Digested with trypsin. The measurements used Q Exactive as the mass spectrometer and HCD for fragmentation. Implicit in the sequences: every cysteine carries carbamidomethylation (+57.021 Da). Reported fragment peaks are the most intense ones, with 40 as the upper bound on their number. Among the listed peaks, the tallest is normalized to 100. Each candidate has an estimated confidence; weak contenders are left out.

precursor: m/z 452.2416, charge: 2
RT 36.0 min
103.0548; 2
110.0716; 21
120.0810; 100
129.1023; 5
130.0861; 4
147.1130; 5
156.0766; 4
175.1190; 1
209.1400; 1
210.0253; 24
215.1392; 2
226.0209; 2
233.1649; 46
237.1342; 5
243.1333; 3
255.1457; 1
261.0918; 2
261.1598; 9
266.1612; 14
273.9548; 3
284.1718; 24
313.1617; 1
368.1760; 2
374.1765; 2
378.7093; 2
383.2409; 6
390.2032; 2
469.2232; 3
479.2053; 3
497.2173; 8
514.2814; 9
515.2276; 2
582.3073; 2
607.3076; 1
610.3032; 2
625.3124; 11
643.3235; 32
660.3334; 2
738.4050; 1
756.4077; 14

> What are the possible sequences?
FLEMVHK
Reliability: high

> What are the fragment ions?
120.0810 -> imm(F); 233.1649 -> a2; 643.3235 -> y5; 284.1718 -> y2; 110.0716 -> imm(H); 756.4077 -> y6; 266.1612 -> y2-H2O; 625.3124 -> y5-H2O; 261.1598 -> b2; 514.2814 -> y4; 497.2173 -> EMVH internal; 383.2409 -> y3; 147.1130 -> y1; 129.1023 -> y1-H2O; 237.1342 -> VH internal; 130.0861 -> y1-NH3; 243.1333 -> LE internal; 368.1760 -> MVH internal; 261.0918 -> EM internal; 378.7093 -> y6 2+; 390.2032 -> b3; 215.1392 -> LE-CO internal; 374.1765 -> LEM internal; 209.1400 -> VH-CO internal; 313.1617 -> y5-H2O 2+

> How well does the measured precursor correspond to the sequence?
The calculated value is m/z 452.2415, and the resulting error is +0.3 ppm.

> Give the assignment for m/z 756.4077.
m/z 756.4077 represents y6, namely the last 6 residues (LEMVHK), charge 1+.